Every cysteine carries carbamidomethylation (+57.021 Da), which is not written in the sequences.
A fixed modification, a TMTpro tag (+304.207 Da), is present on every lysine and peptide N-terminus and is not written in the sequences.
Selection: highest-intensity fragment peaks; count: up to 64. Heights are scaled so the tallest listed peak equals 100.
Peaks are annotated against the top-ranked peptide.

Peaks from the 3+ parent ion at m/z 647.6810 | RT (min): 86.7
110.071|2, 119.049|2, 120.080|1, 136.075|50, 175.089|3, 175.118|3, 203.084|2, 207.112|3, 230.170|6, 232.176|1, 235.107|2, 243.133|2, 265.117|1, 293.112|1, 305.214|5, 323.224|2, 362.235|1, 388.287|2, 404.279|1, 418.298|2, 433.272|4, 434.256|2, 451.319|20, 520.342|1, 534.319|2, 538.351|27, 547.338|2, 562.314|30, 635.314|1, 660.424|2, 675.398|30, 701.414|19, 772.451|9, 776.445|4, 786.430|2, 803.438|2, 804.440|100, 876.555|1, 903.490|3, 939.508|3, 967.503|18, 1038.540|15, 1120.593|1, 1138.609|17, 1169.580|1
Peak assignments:
451.319 y_1 +K
538.351 y_2 +S
701.414 y_3 +Y
772.451 y_4 +A
903.490 y_5 +M
362.235 b_1 +G
433.272 b_2 +A
562.314 b_3 +E
675.398 b_4 +I
804.440 b_5 +E
967.503 b_6 +Y
1038.540 b_7 +A
1169.580 b_8 +M
520.342 y_2-H2O
786.430 b_5-H2O
534.319 a_3
776.445 a_5
939.508 a_6
175.089 int AM-CO
203.084 int AM
207.112 int YA-CO
235.107 int YA
243.133 int EI
265.117 int EY-CO
293.112 int EY
136.075 immonium Y
305.214 tag ion
Top hit: GAEIEYAMAYSK, probability 99%
Modified residues: only the fixed ones | Error: +0.1 ppm | Share of listed intensity explained: 88% | Backbone bonds with an ion: 11 of 11 | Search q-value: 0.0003 | Protein's organism: Mus musculus | Residues the ladder does not order: none

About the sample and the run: The sample derives from Mus musculus. Sample details: material: chondrocytes; extract: total protein (unenriched); fraction: 03. Protease: trypsin. The experiment used Orbitrap Fusion Lumos as its mass spectrometer.